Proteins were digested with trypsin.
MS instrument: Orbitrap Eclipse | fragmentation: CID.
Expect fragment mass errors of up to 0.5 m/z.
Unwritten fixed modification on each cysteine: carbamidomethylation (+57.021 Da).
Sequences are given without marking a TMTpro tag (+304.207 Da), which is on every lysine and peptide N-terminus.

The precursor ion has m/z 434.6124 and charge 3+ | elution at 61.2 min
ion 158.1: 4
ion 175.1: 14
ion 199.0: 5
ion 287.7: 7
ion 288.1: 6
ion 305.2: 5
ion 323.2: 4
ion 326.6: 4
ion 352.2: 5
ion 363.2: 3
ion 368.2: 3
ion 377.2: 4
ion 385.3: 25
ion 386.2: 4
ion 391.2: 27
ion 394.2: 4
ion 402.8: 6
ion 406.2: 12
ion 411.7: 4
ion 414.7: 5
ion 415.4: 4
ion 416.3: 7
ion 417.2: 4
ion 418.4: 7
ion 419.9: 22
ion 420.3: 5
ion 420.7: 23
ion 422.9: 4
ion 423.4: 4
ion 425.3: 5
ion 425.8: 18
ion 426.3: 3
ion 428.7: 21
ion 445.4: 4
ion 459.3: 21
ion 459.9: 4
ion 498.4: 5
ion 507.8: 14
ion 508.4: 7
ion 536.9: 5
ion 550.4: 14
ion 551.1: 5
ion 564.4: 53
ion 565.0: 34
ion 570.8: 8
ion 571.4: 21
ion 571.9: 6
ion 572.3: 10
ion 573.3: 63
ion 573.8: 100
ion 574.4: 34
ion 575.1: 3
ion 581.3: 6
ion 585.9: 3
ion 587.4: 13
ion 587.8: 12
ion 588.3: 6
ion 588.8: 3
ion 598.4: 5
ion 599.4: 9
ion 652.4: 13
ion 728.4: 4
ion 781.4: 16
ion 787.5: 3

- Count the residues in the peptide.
  The peptide is 8 residues long.

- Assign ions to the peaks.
  158.1: y1-NH3+ | 175.1: y1+ | 385.3: y3+ | 386.2: y3+ isotope | 402.8: b4++ | 418.4: b1+ | 428.7: precursor-H2O+++ | 459.3: b5++ | 498.4: y4+ | 507.8: b6++ | 564.4: b7++ | 599.4: y5+ | 728.4: y6+

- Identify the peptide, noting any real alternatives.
  LRETLPLR (99%)

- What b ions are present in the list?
  b1, b4, b5, b6 and b7.

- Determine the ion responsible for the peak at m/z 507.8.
  m/z 507.8 = b6++; the first 6 residues (LRETLP), charge 2+.

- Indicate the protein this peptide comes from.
  5-methyltetrahydropteroyltriglutamate--homocysteine methyltransferase (metE, A0ABY3WUU0), residues 618 to 625.